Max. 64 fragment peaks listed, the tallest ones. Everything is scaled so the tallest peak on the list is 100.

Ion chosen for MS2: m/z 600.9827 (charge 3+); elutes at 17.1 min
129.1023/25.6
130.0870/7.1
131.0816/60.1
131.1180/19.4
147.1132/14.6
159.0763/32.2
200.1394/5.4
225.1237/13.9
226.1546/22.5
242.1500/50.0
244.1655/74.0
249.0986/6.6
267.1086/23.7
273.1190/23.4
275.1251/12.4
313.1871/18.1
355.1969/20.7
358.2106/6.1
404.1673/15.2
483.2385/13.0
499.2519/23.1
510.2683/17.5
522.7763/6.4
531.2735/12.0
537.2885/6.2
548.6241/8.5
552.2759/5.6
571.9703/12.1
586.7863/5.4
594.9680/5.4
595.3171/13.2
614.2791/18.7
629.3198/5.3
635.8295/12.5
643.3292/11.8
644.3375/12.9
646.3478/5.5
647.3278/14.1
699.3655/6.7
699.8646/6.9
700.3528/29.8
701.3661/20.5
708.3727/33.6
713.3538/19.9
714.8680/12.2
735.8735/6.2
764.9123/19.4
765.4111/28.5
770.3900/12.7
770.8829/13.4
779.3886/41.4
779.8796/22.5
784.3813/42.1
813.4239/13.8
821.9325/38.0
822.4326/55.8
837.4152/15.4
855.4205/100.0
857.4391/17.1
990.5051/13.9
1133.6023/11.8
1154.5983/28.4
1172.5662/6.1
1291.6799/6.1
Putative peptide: SANIQFRTVHHHEPK [0.99]
Mods: none
Chemical formula: C79H121N27O22
Cleavages seen: 11 of 14
Protein: AT-rich interactive domain-containing protein 4A (ARID4A, P29374)
Precursor neutral mass: 1799.926 Da
Residues the ladder does not order: F6-V9
Marked peaks:
y1-H2O: 129.1023
y1-NH3: 130.0870
a2: 131.0816
y1: 147.1132
b2: 159.0763
y2-H2O: 226.1546
IQ internal: 242.1500
y2: 244.1655
HE-H2O internal: 249.0986
HE internal: 267.1086
b3: 273.1190
HH internal: 275.1251
y3-H2O: 355.1969
HHE internal: 404.1673
y4: 510.2683
y14 3+: 571.9703
precursor-H2O 3+: 594.9680
y5-H2O: 629.3198
y10-NH3 2+: 635.8295
b6-H2O: 643.3292
y10 2+: 644.3375
b11 2+: 646.3478
y5: 647.3278
y11-H2O 2+: 699.3655
y11-NH3 2+: 699.8646
y11 2+: 708.3727
b12 2+: 714.8680
y12 2+: 764.9123
y12 2+ 13C: 765.4111
b13-H2O 2+: 770.3900
b13-NH3 2+: 770.8829
b13 2+: 779.3886
y6: 784.3813
y13-NH3 2+: 813.4239
y13 2+: 821.9325
y13 2+ 13C: 822.4326
y14 2+: 857.4391
b10: 1154.5983
b11: 1291.6799

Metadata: The sample is from Homo sapiens. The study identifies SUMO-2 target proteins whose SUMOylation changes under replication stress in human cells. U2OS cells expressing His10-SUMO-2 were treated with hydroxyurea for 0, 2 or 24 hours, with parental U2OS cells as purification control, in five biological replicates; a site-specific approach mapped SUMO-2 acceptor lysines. The protein sample was treated with trypsin for digestion. Precursors were fragmented using HCD.